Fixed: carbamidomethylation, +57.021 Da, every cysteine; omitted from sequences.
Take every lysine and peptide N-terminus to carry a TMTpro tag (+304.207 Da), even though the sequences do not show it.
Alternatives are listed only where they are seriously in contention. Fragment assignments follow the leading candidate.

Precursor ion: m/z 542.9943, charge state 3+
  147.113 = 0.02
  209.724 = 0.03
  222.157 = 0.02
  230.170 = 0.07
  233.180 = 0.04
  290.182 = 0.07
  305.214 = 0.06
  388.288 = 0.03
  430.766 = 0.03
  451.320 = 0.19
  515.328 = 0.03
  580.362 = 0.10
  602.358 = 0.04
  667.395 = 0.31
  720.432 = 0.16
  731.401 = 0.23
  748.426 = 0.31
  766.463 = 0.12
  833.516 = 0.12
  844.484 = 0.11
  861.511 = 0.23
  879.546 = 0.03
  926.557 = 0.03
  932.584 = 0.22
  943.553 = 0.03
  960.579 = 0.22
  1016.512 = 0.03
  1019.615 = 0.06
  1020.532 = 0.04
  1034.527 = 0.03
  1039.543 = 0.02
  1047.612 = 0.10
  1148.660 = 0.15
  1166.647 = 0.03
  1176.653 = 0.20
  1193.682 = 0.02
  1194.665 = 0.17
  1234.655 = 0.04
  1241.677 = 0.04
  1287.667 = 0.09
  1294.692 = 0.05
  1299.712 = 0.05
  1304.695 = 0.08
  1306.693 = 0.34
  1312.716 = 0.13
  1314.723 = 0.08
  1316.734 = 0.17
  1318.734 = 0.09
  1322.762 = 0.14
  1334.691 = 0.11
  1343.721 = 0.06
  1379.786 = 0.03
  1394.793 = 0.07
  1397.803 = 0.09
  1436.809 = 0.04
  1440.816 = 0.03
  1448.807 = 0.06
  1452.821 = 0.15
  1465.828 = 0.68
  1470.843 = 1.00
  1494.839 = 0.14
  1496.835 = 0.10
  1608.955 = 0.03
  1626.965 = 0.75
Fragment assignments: y_1 (451.320); y_2 (580.362); y_3 (667.395); y_4 (766.463); y_5 (879.546); y_8 (1166.647); b_4 (748.426); b_5 (861.511); b_6 (960.579); b_7 (1047.612); b_8 (1176.653); b_2-NH3 (515.328); b_3-NH3 (602.358); b_4-NH3 (731.401); b_5-NH3 (844.484); b_6-NH3 (943.553); a_4 (720.432); a_5 (833.516); a_6 (932.584); a_7 (1019.615); a_8 (1148.660); precursor (1626.965); intact tag (305.214)
ID: RASEIVSEK
Chance of being right: 99%
Not ruled out: none
Modifications: only the fixed ones
Formula: C58[13C]14H125N15[15N]4O22
Precursor error: +0.8 ppm
Intensity explained: 45%
Backbone bonds with an ion: 6 of 8
Protein: Nebulette isoform X1 (NEBL, A0A9F2NVJ8)
Species: Python bivittatus

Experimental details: This one is from Python bivittatus. Sample details: material: heart ventricle tissue; mixed: pooled feeding timepoints (TMT multiplex). Proteins were proteolysed with trypsin. Note that the instrument was Q Exactive HF-X. Note that fragments of known charge are reported as if singly charged.